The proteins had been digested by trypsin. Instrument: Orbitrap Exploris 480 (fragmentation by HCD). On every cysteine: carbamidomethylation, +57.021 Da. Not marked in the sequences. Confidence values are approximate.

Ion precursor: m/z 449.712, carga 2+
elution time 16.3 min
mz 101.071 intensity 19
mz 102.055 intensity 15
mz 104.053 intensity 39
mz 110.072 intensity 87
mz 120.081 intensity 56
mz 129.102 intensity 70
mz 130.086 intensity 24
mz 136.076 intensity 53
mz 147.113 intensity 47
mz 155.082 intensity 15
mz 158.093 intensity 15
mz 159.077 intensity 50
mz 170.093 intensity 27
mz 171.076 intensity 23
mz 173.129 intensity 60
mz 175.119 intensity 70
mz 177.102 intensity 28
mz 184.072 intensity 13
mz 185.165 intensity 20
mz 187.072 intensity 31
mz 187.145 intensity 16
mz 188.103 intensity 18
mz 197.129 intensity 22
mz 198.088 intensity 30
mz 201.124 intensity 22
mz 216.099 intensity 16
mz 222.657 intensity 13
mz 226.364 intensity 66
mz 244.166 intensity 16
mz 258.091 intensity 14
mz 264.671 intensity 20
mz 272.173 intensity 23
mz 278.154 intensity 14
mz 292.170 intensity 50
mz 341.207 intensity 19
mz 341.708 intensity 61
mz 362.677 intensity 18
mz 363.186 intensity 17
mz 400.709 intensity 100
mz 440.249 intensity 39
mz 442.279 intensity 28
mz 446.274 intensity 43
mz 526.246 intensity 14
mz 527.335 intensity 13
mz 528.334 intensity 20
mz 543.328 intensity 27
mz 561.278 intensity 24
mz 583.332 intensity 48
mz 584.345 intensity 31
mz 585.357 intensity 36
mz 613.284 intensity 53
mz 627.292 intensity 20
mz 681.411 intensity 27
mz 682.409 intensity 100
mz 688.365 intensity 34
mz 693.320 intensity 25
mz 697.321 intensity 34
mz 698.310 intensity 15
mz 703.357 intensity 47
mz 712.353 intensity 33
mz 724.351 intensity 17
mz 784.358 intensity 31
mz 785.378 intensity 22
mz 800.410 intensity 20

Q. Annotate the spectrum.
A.
147.113 y1 +K
363.186 y3 +TD
613.284 y5 +SY
712.353 y6 +V
187.072 b2 +DA
129.102 y1-18
130.086 y1-17
159.077 a2
136.076 imm(Y)

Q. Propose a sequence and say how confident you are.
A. DAVSYTDK (firm, 98%)

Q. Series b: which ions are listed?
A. b2.

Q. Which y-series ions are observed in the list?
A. y1, y3, y5 and y6.